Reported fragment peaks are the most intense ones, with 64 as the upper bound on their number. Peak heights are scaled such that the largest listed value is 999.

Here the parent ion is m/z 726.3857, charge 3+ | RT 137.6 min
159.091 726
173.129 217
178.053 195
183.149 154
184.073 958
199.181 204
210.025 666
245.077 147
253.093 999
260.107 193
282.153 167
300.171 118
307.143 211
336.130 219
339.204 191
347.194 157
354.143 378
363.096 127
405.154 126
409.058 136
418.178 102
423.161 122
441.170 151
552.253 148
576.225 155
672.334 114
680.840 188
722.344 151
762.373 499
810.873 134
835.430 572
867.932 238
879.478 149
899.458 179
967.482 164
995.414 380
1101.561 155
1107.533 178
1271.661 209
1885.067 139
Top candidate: DHTSPLALISGMHYPLAQLI [90%]
Mods: none | Precursor error: +0.1 ppm | Share of listed intensity explained: 31% | Precursor neutral mass: 2176.135 Da | Cleavage: one end was not made by the enzyme | Residues the ladder does not order: D1-H2, P5-A7, I9-H13, P15-I20
Peaks accounted for: 253.093 b2; 336.130 b3-H2O; 354.143 b3; 423.161 b4-H2O; 441.170 b4; 680.840 b13++; 722.344 b7; 762.373 b14++; 835.430 b8

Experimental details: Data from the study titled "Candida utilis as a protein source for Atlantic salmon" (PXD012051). Sample organism: Salmo salar. Conditions of this sample: material: blood plasma. The protein sample was treated with trypsin for digestion. The peptides were measured on Q Exactive.